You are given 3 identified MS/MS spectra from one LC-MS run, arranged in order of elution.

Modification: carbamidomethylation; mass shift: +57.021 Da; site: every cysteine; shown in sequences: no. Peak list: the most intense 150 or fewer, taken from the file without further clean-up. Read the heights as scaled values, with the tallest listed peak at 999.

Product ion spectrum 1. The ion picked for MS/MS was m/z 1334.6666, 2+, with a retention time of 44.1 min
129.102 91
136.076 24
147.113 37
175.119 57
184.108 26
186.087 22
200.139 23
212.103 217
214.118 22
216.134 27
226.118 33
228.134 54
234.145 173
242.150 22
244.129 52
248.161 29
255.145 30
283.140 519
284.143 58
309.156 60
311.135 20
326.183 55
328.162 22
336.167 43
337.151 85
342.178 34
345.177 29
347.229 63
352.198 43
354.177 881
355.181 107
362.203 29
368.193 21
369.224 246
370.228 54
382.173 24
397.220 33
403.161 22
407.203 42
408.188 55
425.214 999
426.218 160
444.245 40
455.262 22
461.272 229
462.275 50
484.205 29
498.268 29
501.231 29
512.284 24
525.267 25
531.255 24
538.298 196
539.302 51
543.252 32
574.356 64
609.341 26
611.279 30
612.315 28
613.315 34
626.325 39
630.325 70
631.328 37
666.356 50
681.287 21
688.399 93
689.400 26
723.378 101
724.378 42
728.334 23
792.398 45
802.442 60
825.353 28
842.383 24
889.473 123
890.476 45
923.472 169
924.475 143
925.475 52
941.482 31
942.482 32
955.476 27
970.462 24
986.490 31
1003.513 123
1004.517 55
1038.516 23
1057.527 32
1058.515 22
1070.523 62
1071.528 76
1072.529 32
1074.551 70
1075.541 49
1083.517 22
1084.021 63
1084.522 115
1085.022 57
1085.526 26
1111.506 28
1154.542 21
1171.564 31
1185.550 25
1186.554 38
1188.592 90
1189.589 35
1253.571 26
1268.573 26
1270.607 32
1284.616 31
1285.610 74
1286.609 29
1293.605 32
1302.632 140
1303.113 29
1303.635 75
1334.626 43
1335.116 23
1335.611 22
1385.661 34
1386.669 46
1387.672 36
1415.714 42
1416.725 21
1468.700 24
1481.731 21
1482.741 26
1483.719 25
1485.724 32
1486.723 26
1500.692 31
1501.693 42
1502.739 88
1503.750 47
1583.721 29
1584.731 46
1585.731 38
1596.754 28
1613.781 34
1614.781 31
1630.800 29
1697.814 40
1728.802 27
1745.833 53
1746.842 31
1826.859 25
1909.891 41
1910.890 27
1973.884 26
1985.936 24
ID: [Delta:H(2)C(2)]-ANAAALQGSLDQSLNNANSNNINISK
Match confidence: 90%
Mods: an acetaldehyde adduct on the N-terminus
Mass error: -1.0 ppm
Order not shown by the fragments: A1-N2, S9-L10, Q12-S13
What each peak is: 425.214: b5; 354.177: b4; 283.140: b3; 461.272: y4; 212.103: b2; 538.298: b6; 234.145: y2; 426.218: b5 M+1; 1302.632: y12; 889.473: y8; 1003.513: y9; 355.181: b4 M+1; 723.378: b8; 688.399: y6; 129.102: y1-18; 1188.592: y11; 337.151: b4-17; 1303.635: y12 M+1; 1285.610: y12-17; 1074.551: y10; 574.356: y5; 347.229: y3; 802.442: y7; 284.143: b3 M+1; 408.188: b5-17; 326.183: a4; 1004.517: y9 M+1; 228.134: int. LN; 1745.833: y16; 539.302: b6 M+1; 666.356: b7; 462.275: y4 M+1; 890.476: y8 M+1; 792.398: b9-18; 336.167: b4-18; 1415.714: y13; 407.203: b5-18; 724.378: b8 M+1; 444.245: y4-17; 147.113: y1; 1189.589: y11 M+1; 1613.781: y15-17; 342.178: int. LNN; 397.220: a5; 1485.724: y14-17; 1057.527: y10-17; 1614.781: y15-17 M+1; 1746.842: y16 M+1; 986.490: y9-17; 1171.564: y11-17; 255.145: a3; 1630.800: y15; 1286.609: y12-17 M+1; 1728.802: y16-17; 216.134: y2-18; 689.400: y6 M+1; 184.108: a2; 1486.723: y14-17 M+1; 1985.936: y19-17; 200.139: int. LN-28; 1038.516: b11; 186.087: int. NA; 328.162: int. NAAA; 242.150: int. LQ; 214.118: int. AAA; 455.262: int. NINI; 1416.725: y13 M+1

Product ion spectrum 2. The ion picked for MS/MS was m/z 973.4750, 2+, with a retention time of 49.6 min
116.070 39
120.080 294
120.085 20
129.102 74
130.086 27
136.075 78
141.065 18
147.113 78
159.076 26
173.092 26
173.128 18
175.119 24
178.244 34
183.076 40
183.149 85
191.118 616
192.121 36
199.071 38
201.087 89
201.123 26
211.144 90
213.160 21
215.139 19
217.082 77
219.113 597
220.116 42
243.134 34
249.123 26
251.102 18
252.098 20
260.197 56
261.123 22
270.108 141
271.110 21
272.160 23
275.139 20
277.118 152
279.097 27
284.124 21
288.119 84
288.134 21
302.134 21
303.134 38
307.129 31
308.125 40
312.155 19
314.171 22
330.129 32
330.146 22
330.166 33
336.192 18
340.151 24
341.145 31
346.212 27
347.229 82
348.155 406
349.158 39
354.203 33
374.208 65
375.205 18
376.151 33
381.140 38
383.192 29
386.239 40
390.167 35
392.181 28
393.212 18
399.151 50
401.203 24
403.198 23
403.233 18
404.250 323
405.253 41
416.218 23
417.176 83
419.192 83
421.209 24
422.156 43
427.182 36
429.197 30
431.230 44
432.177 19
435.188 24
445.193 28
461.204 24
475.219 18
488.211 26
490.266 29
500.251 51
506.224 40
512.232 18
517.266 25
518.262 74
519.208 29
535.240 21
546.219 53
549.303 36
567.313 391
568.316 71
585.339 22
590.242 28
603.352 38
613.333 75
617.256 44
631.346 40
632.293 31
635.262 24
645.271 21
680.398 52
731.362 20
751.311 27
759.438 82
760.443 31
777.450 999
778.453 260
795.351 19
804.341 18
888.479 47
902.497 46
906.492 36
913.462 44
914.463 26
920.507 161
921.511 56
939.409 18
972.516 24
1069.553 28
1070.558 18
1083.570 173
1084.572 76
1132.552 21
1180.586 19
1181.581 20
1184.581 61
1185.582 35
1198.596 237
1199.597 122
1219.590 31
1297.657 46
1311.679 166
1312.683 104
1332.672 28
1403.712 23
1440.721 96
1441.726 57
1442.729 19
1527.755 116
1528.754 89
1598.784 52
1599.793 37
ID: AFEASELDYE[Methyl]PLYGSLK
Match confidence: 90%
Mods: methylation on E10
Mass error: -0.1 ppm
Order not shown by the fragments: A1-F2
What each peak is: 777.450: y7; 191.118: a2; 219.113: b2; 348.155: b3; 567.313: y5; 404.250: y4; 120.080: imm(F); 778.453: y7 M+1; 1198.596: y10; 1083.570: y9; 1311.679: y11; 920.507: y8; 277.118: int. FE; 270.108: int. EAS-18; 1199.597: y10 M+1; 1527.755: y13; 1312.683: y11 M+1; 1440.721: y12; 211.144: int. PL; 201.087: int. EA; 1528.754: y13 M+1; 183.149: int. PL-28; 288.119: int. EAS; 419.192: b4; 347.229: y3; 759.438: y7-18; 136.075: imm(Y); 147.113: y1; 217.082: int. SE; 1084.572: y9 M+1; 129.102: y1-18; 518.262: int. PLYGS; 568.316: y5 M+1; 374.208: int. PLY; 1441.726: y12 M+1; 260.197: y2; 921.511: y8 M+1; 1598.784: y14; 680.398: y6; 902.497: y8-18; 617.256: b6-18; 431.230: int. PLYG; 422.156: int. DYE[Methyl]; 220.116: b2 M+1; 405.253: y4 M+1; 308.125: int. YGS; 183.076: int. EA-18; 506.224: b5; 631.346: int. PLYGSL; 386.239: y4-18; 349.158: b3 M+1; 199.071: int. SE-18; 1599.793: y14 M+1; 192.121: a2 M+1; 549.303: y5-18; 243.134: int. EL; 330.166: int. SEL; 354.203: int. E[Methyl]PL; 760.443: y7-18 M+1; 307.129: int. YE[Methyl]; 519.208: int. DYE[Methyl]P; 392.181: int. LDY; 445.193: int. SELD; 130.086: y1-17; 279.097: int. DY; 173.092: int. EA-28; 159.076: int. AS; 488.211: b5-18; 249.123: int. FE-28; 201.123: int. SL; 517.266: int. YE[Methyl]PL; 635.262: b6; 421.209: int. LYGS; 435.188: int. FEAS; 401.203: int. ASEL; 330.146: b3-18; 271.110: int. EAS-18 M+1; 535.240: int. LDYE[Methyl]; 1181.581: y10-17; 215.139: int. EL-28; 312.155: int. SEL-18; 1180.586: y10-18; 1442.729: y12 M+2; 336.192: int. E[Methyl]PL-18; 141.065: int. AS-18; 173.128: int. SL-28; 251.102: int. DY-28

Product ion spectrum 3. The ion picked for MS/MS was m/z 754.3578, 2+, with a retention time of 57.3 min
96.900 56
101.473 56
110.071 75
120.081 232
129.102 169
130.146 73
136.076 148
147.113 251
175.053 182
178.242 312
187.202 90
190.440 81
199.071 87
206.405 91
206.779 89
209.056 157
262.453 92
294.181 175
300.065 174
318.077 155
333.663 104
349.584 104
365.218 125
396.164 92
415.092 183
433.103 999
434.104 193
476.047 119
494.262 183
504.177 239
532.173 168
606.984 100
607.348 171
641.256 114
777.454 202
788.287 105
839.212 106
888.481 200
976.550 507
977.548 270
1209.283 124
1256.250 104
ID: [Acetyl]-CDDVAQGLIEAFK
Match confidence: 85%
Mods: acetylation on the N-terminus
Mass error: -0.9 ppm
From protein: Succinate--CoA ligase [ADP-forming] subunit beta (sucC, A0A1P8JJ18)
Taxon: Prevotella intermedia
Order not shown by the fragments: C1-D2, A5-Q6
What each peak is: 433.103: b3; 976.550: y9; 977.548: y9 M+1; 147.113: y1; 504.177: a4; 120.081: imm(F); 777.454: y7; 888.481: y8-17; 434.104: b3 M+1; 415.092: b3-18; 494.262: y4; 175.053: a1; 294.181: y2; 300.065: b2-18; 607.348: y5; 129.102: y1-18; 532.173: b4; 318.077: b2; 365.218: y3; 788.287: b7

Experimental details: The biological material was derived from Prevotella intermedia ATCC 25611 = DSM 20706. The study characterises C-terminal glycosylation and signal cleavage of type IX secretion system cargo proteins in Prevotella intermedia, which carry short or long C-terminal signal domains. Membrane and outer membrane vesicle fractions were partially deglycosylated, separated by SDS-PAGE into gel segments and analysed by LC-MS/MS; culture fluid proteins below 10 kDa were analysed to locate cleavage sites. Sample conditions: strain: ATCC 25611; medium: brain-heart infusion and tryptic soy broth with hemin, vitamin K and cysteine; time: 24 h growth. Proteolysis: trypsin. Mass spectrometer: Orbitrap Fusion Lumos.